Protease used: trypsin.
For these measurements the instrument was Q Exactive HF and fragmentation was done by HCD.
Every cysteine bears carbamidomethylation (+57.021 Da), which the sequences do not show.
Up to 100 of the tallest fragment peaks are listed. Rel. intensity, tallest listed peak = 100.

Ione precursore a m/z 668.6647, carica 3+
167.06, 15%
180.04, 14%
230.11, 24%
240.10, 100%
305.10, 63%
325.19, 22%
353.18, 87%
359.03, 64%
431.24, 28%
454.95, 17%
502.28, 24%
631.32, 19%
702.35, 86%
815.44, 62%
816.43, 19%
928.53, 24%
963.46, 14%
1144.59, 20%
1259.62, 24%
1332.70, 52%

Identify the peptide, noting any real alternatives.
(pyro)-QQLYTQDSEIIAEAHFK
Match probability: 99%

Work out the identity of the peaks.
230.11: internal TQ; 240.10: b2; 325.19: a3; 353.18: b3; 431.24: y3; 502.28: y4; 631.32: y5; 702.35: y6; 815.44: y7; 928.53: y8; 1144.59: y10; 1259.62: y11